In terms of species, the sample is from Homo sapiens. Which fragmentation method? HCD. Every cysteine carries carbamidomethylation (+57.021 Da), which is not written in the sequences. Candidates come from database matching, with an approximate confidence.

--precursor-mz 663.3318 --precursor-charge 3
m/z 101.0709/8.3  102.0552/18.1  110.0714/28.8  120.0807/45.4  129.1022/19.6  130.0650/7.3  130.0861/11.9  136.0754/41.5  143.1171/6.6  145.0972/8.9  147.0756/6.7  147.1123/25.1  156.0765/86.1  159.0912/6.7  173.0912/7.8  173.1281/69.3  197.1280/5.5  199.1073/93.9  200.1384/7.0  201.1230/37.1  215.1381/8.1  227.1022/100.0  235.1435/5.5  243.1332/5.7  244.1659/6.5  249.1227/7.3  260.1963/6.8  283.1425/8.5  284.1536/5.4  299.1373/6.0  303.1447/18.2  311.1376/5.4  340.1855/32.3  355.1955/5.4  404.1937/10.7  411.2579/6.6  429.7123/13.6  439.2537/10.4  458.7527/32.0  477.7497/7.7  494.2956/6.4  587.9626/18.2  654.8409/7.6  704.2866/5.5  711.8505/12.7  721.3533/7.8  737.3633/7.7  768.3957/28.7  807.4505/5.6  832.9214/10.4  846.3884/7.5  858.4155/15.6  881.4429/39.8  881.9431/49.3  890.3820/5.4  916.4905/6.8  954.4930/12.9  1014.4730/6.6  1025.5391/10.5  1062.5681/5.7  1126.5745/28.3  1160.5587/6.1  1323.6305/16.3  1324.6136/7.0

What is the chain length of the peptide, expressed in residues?
It contains 17 residues.

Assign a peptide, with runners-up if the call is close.
PEPELVYEDLRGSVTFH, 99%

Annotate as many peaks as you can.
102.06 is imm E; 110.07 is imm H; 120.08 is imm F; 136.08 is imm Y; 156.08 is y1; 173.13 is int. VT-CO; 199.11 is a2; 201.12 is int. VT; 215.14 is int. EL-CO; 227.10 is b2; 243.13 is int. EL; 249.12 is int. TF; 303.14 is y2; 340.19 is int. PEL; 404.19 is y3; 439.25 is int. PELV; 458.75 is y8 2+; 587.96 is y15 3+; 711.85 is y12 2+; 768.40 is y13 2+; 832.92 is y14 2+; 881.44 is y15 2+; 881.94 is y15 2+ isotope; 916.49 is y8; 1160.56 is y10; 1323.63 is y11